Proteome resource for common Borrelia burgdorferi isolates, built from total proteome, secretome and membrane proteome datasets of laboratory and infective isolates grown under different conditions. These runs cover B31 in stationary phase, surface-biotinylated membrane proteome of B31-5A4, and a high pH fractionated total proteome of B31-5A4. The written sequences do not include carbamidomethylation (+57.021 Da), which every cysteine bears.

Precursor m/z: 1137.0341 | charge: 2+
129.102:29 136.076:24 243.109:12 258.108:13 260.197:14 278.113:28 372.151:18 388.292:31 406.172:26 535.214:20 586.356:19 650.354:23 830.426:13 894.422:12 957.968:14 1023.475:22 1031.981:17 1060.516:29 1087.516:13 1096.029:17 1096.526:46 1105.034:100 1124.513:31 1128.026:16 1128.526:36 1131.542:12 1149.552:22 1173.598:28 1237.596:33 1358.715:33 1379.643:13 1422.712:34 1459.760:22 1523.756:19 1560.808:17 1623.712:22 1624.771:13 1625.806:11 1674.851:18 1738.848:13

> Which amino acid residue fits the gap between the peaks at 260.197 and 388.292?
Difference 128.095, in line with lysine (K) (residue mass 128.095).

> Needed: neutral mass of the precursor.
Subtract 1.00728 from the m/z and multiply the result by 2: 2272.054 Da.

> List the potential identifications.
YNQENTTGKLTEEDM[Oxidation]DKLK
P(correct): 99%

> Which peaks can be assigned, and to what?
- 260.197: y2
- 388.292: y3
- 650.354: y5
- 894.422: y7
- 1023.475: y8
- 1124.513: y9
- 1237.596: y10
- 1422.712: y12
- 1523.756: y13
- 1738.848: y15
- 278.113: b2
- 406.172: b3
- 535.214: b4
- 1149.552: b10
- 1379.643: b12
- 1623.712: b14
- 129.102: y1-H2O
- 586.356: y5-CH4SO
- 830.426: y7-CH4SO
- 1060.516: y9-CH4SO
- 1173.598: y10-CH4SO
- 1358.715: y12-CH4SO
- 1459.760: y13-CH4SO
- 1560.808: y14-CH4SO
- 1674.851: y15-CH4SO
- 1131.542: b10-H2O
- 1105.034: p-CH4SO 2+
- 1128.026: p-H2O 2+
- 1128.526: p-NH3 2+
- 243.109: NQ internal
- 258.108: QE internal
- 372.151: NQE internal
- 136.076: imm Y

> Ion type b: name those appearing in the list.
b2, b3, b4, b10, b12 and b14.